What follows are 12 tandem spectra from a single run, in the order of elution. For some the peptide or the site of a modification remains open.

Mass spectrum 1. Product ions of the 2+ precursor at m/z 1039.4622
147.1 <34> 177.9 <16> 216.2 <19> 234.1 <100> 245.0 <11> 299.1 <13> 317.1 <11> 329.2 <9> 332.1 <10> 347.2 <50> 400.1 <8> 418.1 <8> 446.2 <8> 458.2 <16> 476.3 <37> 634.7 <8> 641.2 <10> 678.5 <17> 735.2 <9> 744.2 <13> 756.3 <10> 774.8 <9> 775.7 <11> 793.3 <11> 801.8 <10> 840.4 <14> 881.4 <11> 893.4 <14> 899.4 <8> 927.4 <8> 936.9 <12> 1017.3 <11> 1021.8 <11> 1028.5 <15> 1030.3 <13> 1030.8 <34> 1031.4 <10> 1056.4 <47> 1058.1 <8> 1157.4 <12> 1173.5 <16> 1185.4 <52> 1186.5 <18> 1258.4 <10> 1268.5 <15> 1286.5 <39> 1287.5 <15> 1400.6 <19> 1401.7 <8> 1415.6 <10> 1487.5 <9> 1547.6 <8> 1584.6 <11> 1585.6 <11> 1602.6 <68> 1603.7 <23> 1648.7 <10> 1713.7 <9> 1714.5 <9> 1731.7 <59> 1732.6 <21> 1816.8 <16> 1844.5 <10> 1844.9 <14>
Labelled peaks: 147.1 -> y1; 216.2 -> y2-H2O; 234.1 -> y2; 299.1 -> b3-H2O; 317.1 -> b3; 329.2 -> y3-H2O; 347.2 -> y3; 458.2 -> y4-H2O; 476.3 -> y4; 634.7 -> b11-H2O(2+); 774.8 -> y13(2+); 801.8 -> b14(2+); 840.4 -> b7; 881.4 -> y15(2+); 893.4 -> y8; 899.4 -> a8; 927.4 -> b8; 1028.5 -> a9; 1030.8 -> precursor-H2O(2+); 1056.4 -> b9; 1185.4 -> b10; 1186.5 -> b10 13C; 1268.5 -> b11-H2O; 1286.5 -> b11; 1287.5 -> b11 13C; 1400.6 -> b12; 1401.7 -> b12 13C; 1415.6 -> y12-NH3; 1487.5 -> b13; 1547.6 -> y13; 1584.6 -> b14-H2O; 1602.6 -> b14; 1603.7 -> b14 13C; 1648.7 -> y14; 1713.7 -> b15-H2O; 1714.5 -> b15-H2O 13C; 1731.7 -> b15; 1732.6 -> b15 13C; 1816.8 -> a16; 1844.9 -> b16
Best match: TSQLTDH(cam)SEETNSDELSK - tentative or TSQLTD(cam)HSEETNSDELSK - speculative
Too few site-determining ions to place the modification firmly.

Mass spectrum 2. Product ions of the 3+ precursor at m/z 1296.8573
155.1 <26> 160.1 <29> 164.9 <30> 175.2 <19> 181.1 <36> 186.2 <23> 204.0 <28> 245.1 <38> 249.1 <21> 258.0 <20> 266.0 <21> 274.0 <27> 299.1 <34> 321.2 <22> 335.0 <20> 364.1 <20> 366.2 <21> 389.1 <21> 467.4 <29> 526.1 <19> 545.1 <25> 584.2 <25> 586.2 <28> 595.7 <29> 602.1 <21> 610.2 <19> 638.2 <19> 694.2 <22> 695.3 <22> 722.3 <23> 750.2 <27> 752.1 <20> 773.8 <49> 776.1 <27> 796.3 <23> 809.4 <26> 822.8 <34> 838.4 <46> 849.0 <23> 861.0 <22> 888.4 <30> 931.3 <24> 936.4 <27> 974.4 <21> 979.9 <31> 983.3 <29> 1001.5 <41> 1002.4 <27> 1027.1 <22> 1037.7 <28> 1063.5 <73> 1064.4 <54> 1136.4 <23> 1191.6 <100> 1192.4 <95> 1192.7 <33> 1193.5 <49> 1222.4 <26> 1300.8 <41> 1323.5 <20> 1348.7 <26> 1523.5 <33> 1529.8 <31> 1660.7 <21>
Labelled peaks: 175.2 -> y1; 249.1 -> b2-NH3; 266.0 -> b2; 335.0 -> y2; 389.1 -> y3-NH3; 526.1 -> b4; 936.4 -> y7; 983.3 -> b8; 1136.4 -> y20(2+); 1348.7 -> b23(2+) or y12
Best match: HQPYPC(cam)AEDAEC(cam)SADEYC(cam)ASPTRGAGAQIC(cam)Q(deam)AC(cam)R isolated at M+1 - tentative or HQPYPC(cam)AEDAEC(cam)SADEYC(cam)ASPTRGAGAQ(deam)IC(cam)QAC(cam)R isolated at M+1 - tentative

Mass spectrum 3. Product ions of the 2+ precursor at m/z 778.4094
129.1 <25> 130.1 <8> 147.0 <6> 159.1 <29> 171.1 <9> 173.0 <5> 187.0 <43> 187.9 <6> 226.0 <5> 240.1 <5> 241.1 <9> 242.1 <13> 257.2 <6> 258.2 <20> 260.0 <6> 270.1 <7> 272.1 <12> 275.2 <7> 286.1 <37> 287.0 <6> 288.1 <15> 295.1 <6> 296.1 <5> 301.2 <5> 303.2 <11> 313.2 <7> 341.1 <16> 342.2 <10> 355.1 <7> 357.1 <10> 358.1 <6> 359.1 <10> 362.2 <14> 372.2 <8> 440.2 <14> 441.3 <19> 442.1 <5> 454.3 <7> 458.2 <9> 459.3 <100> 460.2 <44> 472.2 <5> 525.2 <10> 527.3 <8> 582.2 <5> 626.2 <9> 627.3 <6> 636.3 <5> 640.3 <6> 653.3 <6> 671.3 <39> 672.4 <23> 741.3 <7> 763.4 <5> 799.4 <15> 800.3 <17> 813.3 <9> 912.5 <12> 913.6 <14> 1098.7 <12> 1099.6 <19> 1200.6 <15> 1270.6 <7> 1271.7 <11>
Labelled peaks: 129.1 -> y1-H2O; 147.0 -> y1; 187.0 -> b2; 257.2 -> y2-H2O; 258.2 -> a3 or y2-NH3; 275.2 -> y2; 286.1 -> b3; 357.1 -> b4; 362.2 -> y3; 440.2 -> b5-H2O; 441.3 -> y4-H2O; 442.1 -> y4-H2O 13C; 458.2 -> b5; 459.3 -> y4; 626.2 -> b6-H2O; 653.3 -> y6-H2O; 671.3 -> y6; 799.4 -> y7; 912.5 -> y8; 1098.7 -> y9; 1270.6 -> y11
Best match: DAVATWLKPDPSQK - firm

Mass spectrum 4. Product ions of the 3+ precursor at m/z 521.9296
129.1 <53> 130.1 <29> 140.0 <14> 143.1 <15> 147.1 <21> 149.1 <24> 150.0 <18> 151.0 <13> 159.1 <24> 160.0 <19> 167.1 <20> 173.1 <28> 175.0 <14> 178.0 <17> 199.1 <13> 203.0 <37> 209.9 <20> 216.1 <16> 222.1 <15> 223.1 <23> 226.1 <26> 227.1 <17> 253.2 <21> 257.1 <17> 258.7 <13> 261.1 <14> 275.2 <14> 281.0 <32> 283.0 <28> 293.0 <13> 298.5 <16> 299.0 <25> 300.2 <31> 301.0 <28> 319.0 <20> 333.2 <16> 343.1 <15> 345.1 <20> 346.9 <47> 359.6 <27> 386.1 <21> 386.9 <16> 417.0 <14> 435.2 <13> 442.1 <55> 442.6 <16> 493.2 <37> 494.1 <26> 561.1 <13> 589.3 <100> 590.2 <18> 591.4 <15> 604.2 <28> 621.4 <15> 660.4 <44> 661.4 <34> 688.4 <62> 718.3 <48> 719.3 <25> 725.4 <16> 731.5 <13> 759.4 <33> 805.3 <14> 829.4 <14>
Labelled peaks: 129.1 -> y1-H2O; 147.1 -> y1; 159.1 -> imm W; 167.1 -> y2(2+); 333.2 -> y2; 442.1 -> b3; 493.2 -> y3; 589.3 -> b4; 590.2 -> b4 13C; 604.2 -> y4-NH3; 621.4 -> y4; 660.4 -> a5; 688.4 -> b5; 718.3 -> y5; 719.3 -> y5 13C; 759.4 -> b6; 805.3 -> y6
Best match: LRD(cam)FVASPQC(cam)WK - speculative or (cam)-LRDFVASPQC(cam)WK - speculative
Too few site-determining ions to place the modification firmly.

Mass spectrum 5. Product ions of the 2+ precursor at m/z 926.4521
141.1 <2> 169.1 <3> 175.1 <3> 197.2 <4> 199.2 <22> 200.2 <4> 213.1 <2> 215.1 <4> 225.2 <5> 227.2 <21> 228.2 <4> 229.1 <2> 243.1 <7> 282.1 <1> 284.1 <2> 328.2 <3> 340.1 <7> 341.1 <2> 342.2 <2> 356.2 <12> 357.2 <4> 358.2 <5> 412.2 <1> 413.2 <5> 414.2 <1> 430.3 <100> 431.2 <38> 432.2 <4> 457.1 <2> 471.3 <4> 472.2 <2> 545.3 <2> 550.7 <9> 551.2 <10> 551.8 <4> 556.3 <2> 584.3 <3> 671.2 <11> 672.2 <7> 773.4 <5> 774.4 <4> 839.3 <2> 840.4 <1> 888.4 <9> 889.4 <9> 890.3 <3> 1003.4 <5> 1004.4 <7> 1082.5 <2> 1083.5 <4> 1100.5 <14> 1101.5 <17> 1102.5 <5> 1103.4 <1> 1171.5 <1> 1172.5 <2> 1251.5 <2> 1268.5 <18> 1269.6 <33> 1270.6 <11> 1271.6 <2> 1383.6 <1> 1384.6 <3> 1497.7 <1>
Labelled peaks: 175.1 -> y1; 199.2 -> a2; 227.2 -> b2; 328.2 -> a3; 356.2 -> b3; 357.2 -> b3 13C; 412.2 -> y4-H2O; 413.2 -> y4-NH3; 414.2 -> y4-NH3 13C; 430.3 -> y4; 431.2 -> y4 13C; 545.3 -> y5; 551.2 -> y10(2+); 584.3 -> b5; 773.4 -> y7; 888.4 -> y8; 1003.4 -> y9; 1082.5 -> y10-H2O; 1083.5 -> y10-NH3; 1100.5 -> y10; 1251.5 -> y12-NH3; 1268.5 -> y12
Best match: LLELDPAPN(deam)DEVDPGTR - good

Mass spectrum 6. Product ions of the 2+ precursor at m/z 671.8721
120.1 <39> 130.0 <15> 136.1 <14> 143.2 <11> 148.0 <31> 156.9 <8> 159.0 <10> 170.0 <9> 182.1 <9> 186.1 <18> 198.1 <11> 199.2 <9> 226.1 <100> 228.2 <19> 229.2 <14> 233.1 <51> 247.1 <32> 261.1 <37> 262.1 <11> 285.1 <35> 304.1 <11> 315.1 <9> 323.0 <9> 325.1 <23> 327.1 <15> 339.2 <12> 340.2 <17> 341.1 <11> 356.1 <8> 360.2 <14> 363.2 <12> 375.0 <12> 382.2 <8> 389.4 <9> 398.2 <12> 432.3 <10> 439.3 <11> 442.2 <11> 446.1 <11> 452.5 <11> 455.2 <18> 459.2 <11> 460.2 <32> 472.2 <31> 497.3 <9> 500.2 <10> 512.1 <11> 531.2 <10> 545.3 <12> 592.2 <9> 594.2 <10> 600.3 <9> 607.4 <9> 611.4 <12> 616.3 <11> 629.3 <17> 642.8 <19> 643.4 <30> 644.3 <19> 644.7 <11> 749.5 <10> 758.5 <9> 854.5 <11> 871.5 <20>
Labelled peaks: 120.1 -> imm F; 130.0 -> y1-H2O; 148.0 -> y1; 233.1 -> a2; 247.1 -> y2; 261.1 -> b2; 360.2 -> b3; 375.0 -> y3; 472.2 -> y4; 545.3 -> b5; 854.5 -> b8-NH3; 871.5 -> b8
Best match: LFVGQVLNPQVE - firm

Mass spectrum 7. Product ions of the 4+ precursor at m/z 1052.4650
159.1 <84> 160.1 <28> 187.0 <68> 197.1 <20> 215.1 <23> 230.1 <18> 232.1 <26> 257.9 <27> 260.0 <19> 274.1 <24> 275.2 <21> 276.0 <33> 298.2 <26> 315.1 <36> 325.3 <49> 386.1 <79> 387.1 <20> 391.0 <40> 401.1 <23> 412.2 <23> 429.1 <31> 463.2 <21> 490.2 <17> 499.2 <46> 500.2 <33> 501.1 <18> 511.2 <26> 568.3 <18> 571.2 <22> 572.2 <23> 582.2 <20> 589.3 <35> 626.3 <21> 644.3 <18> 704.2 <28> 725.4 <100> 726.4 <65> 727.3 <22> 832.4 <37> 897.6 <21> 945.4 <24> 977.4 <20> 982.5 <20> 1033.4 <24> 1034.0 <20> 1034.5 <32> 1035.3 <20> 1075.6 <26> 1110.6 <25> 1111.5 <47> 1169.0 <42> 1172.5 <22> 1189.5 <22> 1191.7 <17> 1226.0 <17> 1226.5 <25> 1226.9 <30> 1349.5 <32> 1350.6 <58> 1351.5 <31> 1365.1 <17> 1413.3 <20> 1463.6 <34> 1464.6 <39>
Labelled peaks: 159.1 -> imm W; 187.0 -> a2; 197.1 -> b2-H2O; 215.1 -> b2; 315.1 -> y3-NH3; 401.1 -> b3; 412.2 -> y4-NH3 or b7(2+); 429.1 -> y4; 511.2 -> b4-H2O; 571.2 -> y5-H2O; 572.2 -> y5-NH3; 589.3 -> y5; 626.3 -> b5; 704.2 -> y6; 725.4 -> b6; 832.4 -> y7; 945.4 -> y8; 982.5 -> b8; 1033.4 -> y17(2+) or y26(3+); 1110.6 -> b9; 1172.5 -> y10-NH3; 1189.5 -> y10; 1226.0 -> y21(2+); 1226.9 -> y31(3+); 1349.5 -> y11; 1464.6 -> b12-H2O
Best match: DVWKPVPC(cam)QIC(cam)VC(cam)DN(deam)GNVLC(cam)DDVIC(cam)DELKDC(cam)PNAK - tentative or DVWKPVPC(cam)QIC(cam)VC(cam)DNGN(deam)VLC(cam)DDVIC(cam)DELKDC(cam)PNAK - speculative or DVWKPVPC(cam)Q(deam)IC(cam)VC(cam)DNGNVLC(cam)DDVIC(cam)DELKDC(cam)PNAK - speculative
Too few site-determining ions to place the modification firmly.

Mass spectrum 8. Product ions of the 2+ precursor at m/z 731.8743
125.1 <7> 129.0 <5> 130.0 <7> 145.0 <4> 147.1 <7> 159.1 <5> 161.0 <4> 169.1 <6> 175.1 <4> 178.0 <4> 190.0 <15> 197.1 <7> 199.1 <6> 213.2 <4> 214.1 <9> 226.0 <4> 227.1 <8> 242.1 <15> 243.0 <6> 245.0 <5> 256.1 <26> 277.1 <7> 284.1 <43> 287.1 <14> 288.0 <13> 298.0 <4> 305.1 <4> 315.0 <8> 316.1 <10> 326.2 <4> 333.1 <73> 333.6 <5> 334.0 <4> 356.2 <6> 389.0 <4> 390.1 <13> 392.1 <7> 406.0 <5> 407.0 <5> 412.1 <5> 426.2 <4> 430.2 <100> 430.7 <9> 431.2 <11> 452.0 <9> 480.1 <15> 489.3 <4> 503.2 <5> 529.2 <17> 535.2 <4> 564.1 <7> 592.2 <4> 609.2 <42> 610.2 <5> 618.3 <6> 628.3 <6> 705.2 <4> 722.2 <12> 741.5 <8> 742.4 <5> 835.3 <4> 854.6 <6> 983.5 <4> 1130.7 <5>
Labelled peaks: 129.0 -> y1-H2O; 130.0 -> y1-NH3; 147.1 -> y1; 159.1 -> imm W; 190.0 -> a1; 305.1 -> a2; 315.0 -> b2-H2O; 316.1 -> y2-NH3 or b2-NH3; 333.1 -> y2; 430.2 -> y3; 452.0 -> a3; 480.1 -> b3; 529.2 -> y4; 609.2 -> b4; 610.2 -> b4 13C; 628.3 -> y5; 722.2 -> b5; 741.5 -> y6; 742.4 -> y6 13C; 835.3 -> b6; 854.6 -> y7; 983.5 -> y8
Best match: (cam)-C(cam)DFEILVVPWK - tentative or C(cam)D(cam)FEILVVPWK - speculative
Too few site-determining ions to place the modification firmly.

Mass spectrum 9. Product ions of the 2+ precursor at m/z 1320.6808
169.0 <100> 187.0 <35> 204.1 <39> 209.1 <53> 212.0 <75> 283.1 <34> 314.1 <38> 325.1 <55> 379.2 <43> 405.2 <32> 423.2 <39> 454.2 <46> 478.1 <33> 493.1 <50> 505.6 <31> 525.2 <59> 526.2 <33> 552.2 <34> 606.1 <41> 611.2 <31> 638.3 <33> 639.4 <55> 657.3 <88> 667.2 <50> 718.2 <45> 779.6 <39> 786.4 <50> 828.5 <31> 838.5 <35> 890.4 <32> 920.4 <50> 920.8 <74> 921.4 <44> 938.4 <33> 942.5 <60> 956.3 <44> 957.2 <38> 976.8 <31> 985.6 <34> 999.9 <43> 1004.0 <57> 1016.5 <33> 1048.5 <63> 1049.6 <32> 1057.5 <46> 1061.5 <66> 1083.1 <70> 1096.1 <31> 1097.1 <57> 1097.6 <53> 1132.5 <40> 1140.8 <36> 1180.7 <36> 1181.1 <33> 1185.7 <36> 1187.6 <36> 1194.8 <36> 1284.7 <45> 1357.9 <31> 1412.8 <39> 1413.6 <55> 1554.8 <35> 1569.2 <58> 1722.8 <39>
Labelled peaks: 169.0 -> b2; 379.2 -> b4; 493.1 -> b5; 606.1 -> b6; 657.3 -> y6; 786.4 -> y7; 1357.9 -> y12; 1412.8 -> b13
Best match: APLPNLEALHQVEIELSEHALTTD - tentative

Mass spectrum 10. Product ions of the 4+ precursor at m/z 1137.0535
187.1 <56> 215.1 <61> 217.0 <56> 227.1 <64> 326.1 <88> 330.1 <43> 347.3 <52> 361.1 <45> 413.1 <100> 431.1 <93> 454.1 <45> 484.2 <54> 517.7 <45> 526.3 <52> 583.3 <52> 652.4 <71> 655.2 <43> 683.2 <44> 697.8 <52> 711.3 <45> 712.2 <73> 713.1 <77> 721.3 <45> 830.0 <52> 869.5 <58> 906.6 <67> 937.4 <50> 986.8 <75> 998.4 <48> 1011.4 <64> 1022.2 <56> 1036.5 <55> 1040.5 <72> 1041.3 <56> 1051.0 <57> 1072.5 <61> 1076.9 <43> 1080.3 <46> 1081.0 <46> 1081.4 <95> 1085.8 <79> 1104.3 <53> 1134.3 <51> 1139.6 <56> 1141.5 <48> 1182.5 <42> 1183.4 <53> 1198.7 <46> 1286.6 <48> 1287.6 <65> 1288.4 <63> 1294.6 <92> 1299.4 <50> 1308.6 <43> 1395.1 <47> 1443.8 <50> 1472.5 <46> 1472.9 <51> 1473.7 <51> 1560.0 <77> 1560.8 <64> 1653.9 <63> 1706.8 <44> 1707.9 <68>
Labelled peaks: 217.0 -> b2; 330.1 -> b3; 347.3 -> y3; 431.1 -> b4; 484.2 -> y4; 583.3 -> y5; 712.2 -> y6; 1040.5 -> y9; 1139.6 -> y10; 1198.7 -> b11; 1286.6 -> y11; 1395.1 -> y24(2+); 1472.9 -> y12; 1473.7 -> y12 13C; 1560.0 -> y13; 1706.8 -> y14
Best match: DTLTISGKPE(cam)VTC(cam)VVVDVGQDDPEVQFSWFVDNVEVHTAR - speculative or DTLTISGK(cam)PEVTC(cam)VVVDVGQDDPEVQFSWFVDNVEVHTAR - speculative
Too few site-determining ions to place the modification firmly.

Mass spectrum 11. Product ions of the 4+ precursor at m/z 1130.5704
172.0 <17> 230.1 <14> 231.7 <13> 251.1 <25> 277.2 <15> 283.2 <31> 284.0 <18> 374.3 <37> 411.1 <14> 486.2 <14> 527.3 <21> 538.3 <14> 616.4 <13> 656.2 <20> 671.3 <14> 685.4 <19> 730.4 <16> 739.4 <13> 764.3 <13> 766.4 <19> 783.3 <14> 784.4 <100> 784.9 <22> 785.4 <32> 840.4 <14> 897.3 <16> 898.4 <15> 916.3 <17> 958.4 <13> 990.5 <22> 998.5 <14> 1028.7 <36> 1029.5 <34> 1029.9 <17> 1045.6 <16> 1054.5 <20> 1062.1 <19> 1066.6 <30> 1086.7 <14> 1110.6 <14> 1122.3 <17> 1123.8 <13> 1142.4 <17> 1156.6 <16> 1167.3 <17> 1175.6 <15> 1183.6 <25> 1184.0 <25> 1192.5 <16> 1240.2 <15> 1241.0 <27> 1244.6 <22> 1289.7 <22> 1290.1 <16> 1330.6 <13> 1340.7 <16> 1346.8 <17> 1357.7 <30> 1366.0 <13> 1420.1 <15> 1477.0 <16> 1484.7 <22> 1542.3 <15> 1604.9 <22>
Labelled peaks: 251.1 -> b2; 538.3 -> b5; 685.4 -> b6; 766.4 -> b7-H2O; 784.4 -> b7; 916.3 -> y15(2+); 1028.7 -> y8; 1062.1 -> y17(2+); 1066.6 -> b10; 1156.6 -> y9; 1184.0 -> y19(2+); 1241.0 -> y20(2+); 1290.1 -> y21(2+); 1340.7 -> y11-NH3; 1346.8 -> y22(2+); 1357.7 -> y11; 1420.1 -> y23(2+); 1484.7 -> y24(2+)
Best match: LHTDAFVPGQPFELQFLVLEN(deam)EYQVFVNSKPIC(cam)QFAHR - tentative or LHTDAFVPGQPFELQFLVLENEYQ(deam)VFVNSKPIC(cam)QFAHR - speculative or LHTDAFVPGQPFELQ(deam)FLVLENEYQVFVNSKPIC(cam)QFAHR - speculative or LHTDAFVPGQPFELQFLVLENEYQVFVNSKPIC(cam)QFAHR isolated at M+1 - speculative

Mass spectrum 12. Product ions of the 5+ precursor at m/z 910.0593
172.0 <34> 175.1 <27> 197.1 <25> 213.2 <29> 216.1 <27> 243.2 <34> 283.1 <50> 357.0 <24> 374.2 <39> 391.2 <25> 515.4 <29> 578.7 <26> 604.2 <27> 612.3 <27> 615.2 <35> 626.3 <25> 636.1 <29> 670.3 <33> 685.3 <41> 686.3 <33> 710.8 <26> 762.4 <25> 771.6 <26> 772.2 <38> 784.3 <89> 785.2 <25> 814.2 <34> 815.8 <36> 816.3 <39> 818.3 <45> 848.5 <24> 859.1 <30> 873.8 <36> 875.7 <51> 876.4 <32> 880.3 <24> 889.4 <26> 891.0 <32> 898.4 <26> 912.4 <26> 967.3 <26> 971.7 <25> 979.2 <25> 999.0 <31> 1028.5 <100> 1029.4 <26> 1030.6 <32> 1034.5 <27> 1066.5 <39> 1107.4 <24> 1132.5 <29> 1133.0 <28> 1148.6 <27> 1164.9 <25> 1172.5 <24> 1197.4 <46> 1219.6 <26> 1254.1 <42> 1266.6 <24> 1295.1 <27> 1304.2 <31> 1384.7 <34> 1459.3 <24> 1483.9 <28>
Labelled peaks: 175.1 -> y1; 578.7 -> y9(2+); 636.1 -> y10(2+); 685.3 -> b6; 784.3 -> b7; 785.2 -> b7 13C; 818.3 -> y6; 999.0 -> y24(3+); 1028.5 -> y8; 1029.4 -> y8 13C; 1066.5 -> b10; 1197.4 -> y19(2+); 1254.1 -> y20(2+); 1295.1 -> y21-NH3(2+) or y21-H2O(2+); 1384.7 -> y11; 1483.9 -> y12
Best match: LHTDAFVPGQPFELQFLVLEN(deam)EYQVFVNNKPIC(cam)QFAHR - tentative or LHTDAFVPGQPFELQFLVLENEYQ(deam)VFVNNKPIC(cam)QFAHR - speculative
Too few site-determining ions to place the modification firmly.

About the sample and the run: Cleavage enzyme: trypsin. Fragmentation method: HCD. Fragment tolerance: 0.5 m/z.